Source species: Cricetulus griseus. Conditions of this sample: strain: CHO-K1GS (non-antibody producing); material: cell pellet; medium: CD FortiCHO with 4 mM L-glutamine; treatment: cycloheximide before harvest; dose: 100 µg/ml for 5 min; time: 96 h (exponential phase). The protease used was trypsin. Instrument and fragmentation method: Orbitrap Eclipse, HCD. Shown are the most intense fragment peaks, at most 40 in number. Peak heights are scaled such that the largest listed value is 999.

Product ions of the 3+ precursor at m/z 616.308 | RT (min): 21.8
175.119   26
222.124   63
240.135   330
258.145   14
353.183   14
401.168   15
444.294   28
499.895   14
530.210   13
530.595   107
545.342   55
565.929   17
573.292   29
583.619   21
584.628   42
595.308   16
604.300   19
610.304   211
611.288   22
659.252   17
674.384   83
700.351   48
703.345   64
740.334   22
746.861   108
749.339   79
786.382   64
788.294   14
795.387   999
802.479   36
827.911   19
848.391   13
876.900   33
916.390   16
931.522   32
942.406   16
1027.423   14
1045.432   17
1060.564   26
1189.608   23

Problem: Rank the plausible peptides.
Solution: EKPSSEEEEKETGVLR, probability 99%

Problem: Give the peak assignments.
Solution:
  175.119 y1
  240.135 b2-H2O
  258.145 b2
  401.168 internal PSSE
  444.294 y4
  530.210 internal PSSEE
  530.595 y14(3+)
  545.342 y5
  573.292 y15(3+)
  595.308 y10(2+)
  610.304 precursor-H2O(3+)
  659.252 internal PSSEEE
  674.384 y6
  703.345 y12(2+)
  746.861 y13(2+)
  786.382 y14-H2O(2+)
  795.387 y14(2+)
  802.479 y7
  916.390 b8
  931.522 y8
  1027.423 b9-H2O
  1045.432 b9
  1060.564 y9
  1189.608 y10